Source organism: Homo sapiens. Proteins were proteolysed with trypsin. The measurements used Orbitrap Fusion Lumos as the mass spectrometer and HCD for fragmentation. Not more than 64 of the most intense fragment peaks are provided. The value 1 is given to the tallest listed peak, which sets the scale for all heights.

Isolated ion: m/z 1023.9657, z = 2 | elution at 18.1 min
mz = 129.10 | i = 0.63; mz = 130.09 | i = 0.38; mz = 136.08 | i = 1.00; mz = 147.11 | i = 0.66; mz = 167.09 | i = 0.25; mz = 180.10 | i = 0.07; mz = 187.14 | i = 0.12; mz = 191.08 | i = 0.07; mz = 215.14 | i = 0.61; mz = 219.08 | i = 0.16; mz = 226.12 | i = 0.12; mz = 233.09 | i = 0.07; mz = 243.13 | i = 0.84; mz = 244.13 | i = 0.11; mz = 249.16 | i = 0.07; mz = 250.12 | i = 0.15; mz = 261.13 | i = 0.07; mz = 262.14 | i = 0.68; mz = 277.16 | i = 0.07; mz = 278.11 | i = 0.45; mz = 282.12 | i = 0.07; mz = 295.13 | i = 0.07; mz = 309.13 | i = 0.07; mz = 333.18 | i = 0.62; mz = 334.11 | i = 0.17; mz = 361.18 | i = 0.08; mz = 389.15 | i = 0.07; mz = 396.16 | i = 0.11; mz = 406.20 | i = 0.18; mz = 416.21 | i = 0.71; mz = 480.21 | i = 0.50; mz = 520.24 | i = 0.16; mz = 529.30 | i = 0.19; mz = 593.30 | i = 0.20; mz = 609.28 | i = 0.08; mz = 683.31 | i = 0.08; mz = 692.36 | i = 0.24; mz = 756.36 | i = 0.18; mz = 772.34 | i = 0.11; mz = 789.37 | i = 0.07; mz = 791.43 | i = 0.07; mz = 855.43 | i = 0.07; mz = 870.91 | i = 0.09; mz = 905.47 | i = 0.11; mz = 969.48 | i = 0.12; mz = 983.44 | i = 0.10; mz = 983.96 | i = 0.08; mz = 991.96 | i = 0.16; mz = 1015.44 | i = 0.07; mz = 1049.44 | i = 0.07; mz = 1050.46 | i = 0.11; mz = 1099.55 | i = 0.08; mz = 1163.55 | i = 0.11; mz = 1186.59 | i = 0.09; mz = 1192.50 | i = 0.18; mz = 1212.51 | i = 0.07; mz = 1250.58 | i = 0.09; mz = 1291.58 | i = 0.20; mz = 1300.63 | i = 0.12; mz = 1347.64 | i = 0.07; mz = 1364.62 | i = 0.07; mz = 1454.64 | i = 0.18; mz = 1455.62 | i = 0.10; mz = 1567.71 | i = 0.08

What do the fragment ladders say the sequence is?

The precursor's neutral mass is 2045.917 Da, given m/z 1023.9657 and charge 2+.

y series from the C-terminal end, starting value H2O + H+ (19.018):
y1 147.11: +128.09 = K
y2 262.14: +115.03 = D
y3 333.18: +71.04 = A
y4 480.21: +147.03 = M(+15.99)
y5 593.30: +113.09 = L/I
y6 756.36: +163.06 = Y
y7 855.43: +99.07 = V
y8 969.48: +114.05 = N
y9 1163.55: +194.07 = H(+57.02)
y10 1250.58: +87.03 = S
y11 1364.62: +114.04 = N
How far from the last y ion to MH+? 682.30 = a gap of unknown composition

b ions read from the N-terminal end; the starting point is a proton (1.007):
b2 243.13: +242.12 = a mass that would fit E + L/I, or K + N
b3 406.20: +163.07 = Y
b4 520.24: +114.04 = N
b5 683.31: +163.07 = Y
b ion 1192.50: +509.19 = a gap of unknown composition
b ion 1291.58: +99.08 = V
b ion 1454.64: +163.06 = Y
b ion 1567.71: +113.07 = L/I

That gives [242.12]YNYNSH[+57.0215]NVYLM[+15.9949]ADK; these steps do not settle the rest. Any L could be I.

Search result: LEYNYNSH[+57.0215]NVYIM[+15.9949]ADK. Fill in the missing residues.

- LE: calculated 242.127, observed 242.12
Total: 2045.915 Da calculated, 2045.917 Da from the precursor.

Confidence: very likely, 90%
Annotation:
129.10 y1-H2O
130.09 y1-NH3
136.08 immonium Y
147.11 y1
191.08 int(M[+15.9949]A-CO)
215.14 a2
219.08 int(M[+15.9949]A)
243.13 b2
244.13 y2-H2O
249.16 int(YI-CO)
250.12 int(YN-CO)
261.13 int(IM[+15.9949])
262.14 y2
277.16 int(YI)
278.11 int(YN)
282.12 int(SH[+57.0215])
309.13 int(H[+57.0215]N)
333.18 y3
334.11 int(M[+15.9949]AD)
396.16 int(NSH[+57.0215])
406.20 b3
416.21 y4-CH4SO
480.21 y4
520.24 b4
529.30 y5-CH4SO
593.30 y5
683.31 b5
692.36 y6-CH4SO
756.36 y6
791.43 y7-CH4SO
855.43 y7
905.47 y8-CH4SO
969.48 y8
991.96 parent-CH4SO²⁺
1099.55 y9-CH4SO
1163.55 y9
1186.59 y10-CH4SO
1192.50 b9
1250.58 y10
1291.58 b10
1300.63 y11-CH4SO
1364.62 y11
1454.64 b11
1567.71 b12